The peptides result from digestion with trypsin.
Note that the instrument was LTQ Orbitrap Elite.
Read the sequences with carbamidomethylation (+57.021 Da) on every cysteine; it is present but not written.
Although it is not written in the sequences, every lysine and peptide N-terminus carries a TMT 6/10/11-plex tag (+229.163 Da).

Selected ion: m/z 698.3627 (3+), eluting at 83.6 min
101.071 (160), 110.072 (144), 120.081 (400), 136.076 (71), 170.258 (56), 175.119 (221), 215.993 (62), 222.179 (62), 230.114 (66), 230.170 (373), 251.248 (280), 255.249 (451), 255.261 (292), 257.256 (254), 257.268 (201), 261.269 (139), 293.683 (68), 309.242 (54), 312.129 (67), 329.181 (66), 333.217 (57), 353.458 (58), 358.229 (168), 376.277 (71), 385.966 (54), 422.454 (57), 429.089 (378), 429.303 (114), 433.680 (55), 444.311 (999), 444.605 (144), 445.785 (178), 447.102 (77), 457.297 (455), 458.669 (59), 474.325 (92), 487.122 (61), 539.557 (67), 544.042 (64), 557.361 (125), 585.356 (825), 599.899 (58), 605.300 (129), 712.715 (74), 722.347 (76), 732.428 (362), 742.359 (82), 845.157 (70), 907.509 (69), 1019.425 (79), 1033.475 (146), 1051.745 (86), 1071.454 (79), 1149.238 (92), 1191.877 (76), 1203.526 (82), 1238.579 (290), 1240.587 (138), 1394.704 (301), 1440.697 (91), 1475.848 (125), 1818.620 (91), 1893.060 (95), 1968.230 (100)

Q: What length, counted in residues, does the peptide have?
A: Residue count: 16.

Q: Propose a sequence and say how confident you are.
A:
- GAVQFVTQYQHSNTQR [0.99]

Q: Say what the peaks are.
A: y1 +R at 175.119; y5 at 605.300; y6 +H at 742.359; y8 +YQ at 1033.475; b2 +GA at 358.229; b3 +V at 457.297; b4 +Q at 585.356; b5 +F at 732.428; a3 at 429.303; a4 at 557.361; int VTQ at 329.181; Imm-Q at 101.071; Imm-H at 110.072; Imm-F at 120.081; Imm-Y at 136.076; cleaved tag at 230.170

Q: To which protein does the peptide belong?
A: Protein transport protein SEC23 (A0A3Q2GNZ3), residues 478 to 493.